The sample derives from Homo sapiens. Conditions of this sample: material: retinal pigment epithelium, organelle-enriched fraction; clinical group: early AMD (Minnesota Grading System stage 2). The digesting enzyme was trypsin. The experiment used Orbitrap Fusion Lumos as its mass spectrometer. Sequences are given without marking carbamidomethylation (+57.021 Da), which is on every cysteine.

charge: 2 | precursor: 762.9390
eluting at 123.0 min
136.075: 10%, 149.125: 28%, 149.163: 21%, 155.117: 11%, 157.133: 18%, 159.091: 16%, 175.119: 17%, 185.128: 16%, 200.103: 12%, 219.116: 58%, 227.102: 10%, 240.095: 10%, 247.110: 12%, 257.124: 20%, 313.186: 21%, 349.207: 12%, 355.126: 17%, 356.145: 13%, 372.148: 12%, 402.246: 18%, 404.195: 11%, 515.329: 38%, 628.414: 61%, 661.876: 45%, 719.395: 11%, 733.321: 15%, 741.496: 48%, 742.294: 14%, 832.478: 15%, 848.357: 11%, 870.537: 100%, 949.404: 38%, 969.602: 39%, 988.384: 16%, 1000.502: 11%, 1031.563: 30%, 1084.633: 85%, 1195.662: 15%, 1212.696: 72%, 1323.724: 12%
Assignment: LAQQDVEILLNLR [99%]
Modifications: none; Chemical formula: C67H117N19O21; Theoretical neutral mass: 1523.8671 Da; Intensity explained: 62%; Protein's organism: Homo sapiens
Annotation: 157.133 -> a2+, 175.119 -> y1+, 185.128 -> b2+, 200.103 -> int. AQ, 257.124 -> int. QQ, 313.186 -> b3+, 372.148 -> int. QQD, 402.246 -> y3+, 515.329 -> y4+, 628.414 -> y5+, 661.876 -> y11-H2O++, 741.496 -> y6+, 870.537 -> y7+, 969.602 -> y8+, 1084.633 -> y9+, 1195.662 -> y10-NH3+, 1212.696 -> y10+, 1323.724 -> y11-NH3+